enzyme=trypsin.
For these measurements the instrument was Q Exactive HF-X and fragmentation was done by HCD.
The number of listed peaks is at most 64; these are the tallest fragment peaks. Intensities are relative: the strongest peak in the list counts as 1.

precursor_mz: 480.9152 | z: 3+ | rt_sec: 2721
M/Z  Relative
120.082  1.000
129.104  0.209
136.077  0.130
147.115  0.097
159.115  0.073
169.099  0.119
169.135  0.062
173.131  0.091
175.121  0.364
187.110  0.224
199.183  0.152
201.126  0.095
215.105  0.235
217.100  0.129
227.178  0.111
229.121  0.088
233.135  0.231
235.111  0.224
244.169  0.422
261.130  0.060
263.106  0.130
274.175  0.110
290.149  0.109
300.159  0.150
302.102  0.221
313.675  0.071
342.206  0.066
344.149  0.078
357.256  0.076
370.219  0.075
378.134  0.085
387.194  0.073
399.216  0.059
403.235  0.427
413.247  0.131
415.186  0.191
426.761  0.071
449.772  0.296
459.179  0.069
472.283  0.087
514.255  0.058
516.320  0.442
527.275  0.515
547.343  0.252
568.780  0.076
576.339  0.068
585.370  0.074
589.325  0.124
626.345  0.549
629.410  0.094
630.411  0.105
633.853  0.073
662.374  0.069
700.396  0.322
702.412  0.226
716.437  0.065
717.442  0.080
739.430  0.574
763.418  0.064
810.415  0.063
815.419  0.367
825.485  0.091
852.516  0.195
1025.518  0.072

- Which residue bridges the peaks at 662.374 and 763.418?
  The two peaks differ by 101.044; this matches threonine (T), residue mass 101.048.

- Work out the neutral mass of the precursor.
  1439.724 Da; that is (m/z − 1.00728) times 3.

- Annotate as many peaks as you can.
  175.12 -> y1, 547.34 -> y4, 274.18 -> y4^2+, 662.37 -> y5, 763.42 -> y6, 1025.52 -> y8, 187.11 -> b2, 568.78 -> y9-17^2+, 169.10 -> b2-18, 159.12 -> a2, 120.08 -> Imm-F

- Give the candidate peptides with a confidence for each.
  VSTQDFTDPFKR (confidence 99%)
Likely also present: FDDIDLPK [z=2] - 147.12 -> y1, 244.17 -> y2, 263.11 -> b2, 357.26 -> y3, 378.13 -> b3, 472.28 -> y4, 585.37 -> y5, 700.40 -> y6, 815.42 -> y7